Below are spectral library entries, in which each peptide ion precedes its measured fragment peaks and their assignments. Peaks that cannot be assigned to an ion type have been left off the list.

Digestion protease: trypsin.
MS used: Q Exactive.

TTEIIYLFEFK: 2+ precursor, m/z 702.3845
102.06 103 imm(E)
120.08 597 imm(F)
129.10 304 y1-18
130.09 184 y1-17
136.08 579 imm(Y)
147.11 423 y1
185.09 166 b2-18
203.10 999 b2
231.10 505 internal TE
261.16 137 internal LF
277.15 314 y2-17
294.18 469 y2
390.20 79 internal LFE
405.21 178 y3-18
423.22 144 y3
570.29 412 y4
846.44 429 y6
959.53 130 y7
Conf.: fairly high

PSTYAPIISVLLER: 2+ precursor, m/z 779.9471
136.08 123 imm(Y)
157.10 52 a2
167.08 109 b2-18
175.12 119 y1
183.15 116 internal PI-28
185.09 105 b2
211.14 47 internal PI
268.13 198 b3-18
286.14 96 b3
421.21 23 a4
431.19 26 b4-18
449.20 42 b4
716.43 43 y6
829.51 52 y7
1039.65 999 y9
1110.68 187 y10
Conf.: high